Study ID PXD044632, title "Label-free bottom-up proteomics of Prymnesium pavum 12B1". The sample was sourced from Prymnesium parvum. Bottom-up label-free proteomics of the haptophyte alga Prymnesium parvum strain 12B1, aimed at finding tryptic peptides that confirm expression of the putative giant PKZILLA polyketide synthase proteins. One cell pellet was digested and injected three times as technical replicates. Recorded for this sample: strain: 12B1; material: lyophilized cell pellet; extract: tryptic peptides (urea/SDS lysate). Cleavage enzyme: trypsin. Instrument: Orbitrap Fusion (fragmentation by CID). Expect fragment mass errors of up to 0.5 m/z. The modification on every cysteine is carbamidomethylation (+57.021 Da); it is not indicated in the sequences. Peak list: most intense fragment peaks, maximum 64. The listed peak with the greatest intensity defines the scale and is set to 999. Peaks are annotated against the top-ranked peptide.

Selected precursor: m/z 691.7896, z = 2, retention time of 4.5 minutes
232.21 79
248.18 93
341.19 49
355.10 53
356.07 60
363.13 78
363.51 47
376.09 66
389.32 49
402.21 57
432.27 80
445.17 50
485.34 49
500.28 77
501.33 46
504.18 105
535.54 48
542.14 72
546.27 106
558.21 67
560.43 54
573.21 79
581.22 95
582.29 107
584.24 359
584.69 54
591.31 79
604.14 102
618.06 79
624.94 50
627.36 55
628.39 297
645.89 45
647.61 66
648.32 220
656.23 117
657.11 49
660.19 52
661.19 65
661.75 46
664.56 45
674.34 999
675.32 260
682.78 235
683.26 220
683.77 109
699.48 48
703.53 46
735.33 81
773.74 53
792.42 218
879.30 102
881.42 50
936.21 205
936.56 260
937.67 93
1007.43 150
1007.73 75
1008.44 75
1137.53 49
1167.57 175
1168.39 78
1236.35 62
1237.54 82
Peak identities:
376.09 → b3
504.18 → b5
573.21 → b6-H2O
584.24 → y11^2
591.31 → b6
648.32 → y5 or b7
682.78 → precursor-H2O^2
735.33 → y6 or b8
792.42 → y7
879.30 → y8
936.56 → y9
937.67 → y9 isotope
1007.43 → y10
1137.53 → b11
1167.57 → y11
1168.39 → y11 isotope
1236.35 → b12
Candidate: SQCAGSGSNCQVK 99%
Mods: only the fixed ones | Chemical formula: C51H87N19O22S2 | Monoisotopic mass: 1381.5714 Da | Precursor mass error: -4.9 ppm | Share of listed intensity explained: 34% | Cleavages seen: 7 of 12 | Protein: Uncharacterized protein (AB1Y20_001536, A0AB34KCB0) | Precursor neutral mass: 1381.565 Da | Order not fixed by the main ion series: S1-Q2, G7-Q11